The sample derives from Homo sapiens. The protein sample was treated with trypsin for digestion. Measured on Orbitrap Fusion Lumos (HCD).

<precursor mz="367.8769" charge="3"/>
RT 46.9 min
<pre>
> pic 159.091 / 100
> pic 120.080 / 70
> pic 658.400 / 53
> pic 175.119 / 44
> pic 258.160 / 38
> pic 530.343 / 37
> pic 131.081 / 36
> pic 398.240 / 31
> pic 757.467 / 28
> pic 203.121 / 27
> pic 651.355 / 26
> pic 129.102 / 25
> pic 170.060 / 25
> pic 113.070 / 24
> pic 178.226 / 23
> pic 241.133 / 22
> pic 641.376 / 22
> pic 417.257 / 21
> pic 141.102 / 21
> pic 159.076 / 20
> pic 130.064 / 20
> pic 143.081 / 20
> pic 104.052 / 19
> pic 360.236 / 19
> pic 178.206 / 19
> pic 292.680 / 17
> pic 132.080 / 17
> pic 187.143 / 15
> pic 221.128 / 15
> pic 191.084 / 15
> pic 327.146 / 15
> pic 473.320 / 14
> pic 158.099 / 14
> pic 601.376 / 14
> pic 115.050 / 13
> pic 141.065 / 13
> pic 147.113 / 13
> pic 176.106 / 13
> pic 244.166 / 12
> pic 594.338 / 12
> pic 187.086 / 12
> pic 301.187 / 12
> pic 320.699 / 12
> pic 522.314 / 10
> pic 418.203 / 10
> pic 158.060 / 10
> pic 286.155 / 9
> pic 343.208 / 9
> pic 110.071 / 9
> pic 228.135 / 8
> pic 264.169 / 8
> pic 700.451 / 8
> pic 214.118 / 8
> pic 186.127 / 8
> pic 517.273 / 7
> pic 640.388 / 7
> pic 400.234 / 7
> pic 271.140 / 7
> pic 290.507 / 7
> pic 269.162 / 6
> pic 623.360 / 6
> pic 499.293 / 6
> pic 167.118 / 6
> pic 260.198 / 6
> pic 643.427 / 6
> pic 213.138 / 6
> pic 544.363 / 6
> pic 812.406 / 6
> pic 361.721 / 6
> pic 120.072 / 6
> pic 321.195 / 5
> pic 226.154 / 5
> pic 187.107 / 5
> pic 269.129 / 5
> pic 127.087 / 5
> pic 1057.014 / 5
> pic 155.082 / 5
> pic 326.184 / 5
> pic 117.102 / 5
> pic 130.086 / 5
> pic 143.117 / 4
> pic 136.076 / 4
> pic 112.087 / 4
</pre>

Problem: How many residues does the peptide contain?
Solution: Residues: 8.

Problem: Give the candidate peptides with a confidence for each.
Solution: GTWVQLK[GG]R
Probability correct: 99%

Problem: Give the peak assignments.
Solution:
175.12  y1
417.26  y2
530.34  y3
658.40  y4
757.47  y5
159.08  b2
400.23  y2-NH3
640.39  y4-H2O
641.38  y4-NH3
141.07  b2-H2O
327.15  b3-H2O
131.08  a2
112.09  imm R-NH3
159.09  imm W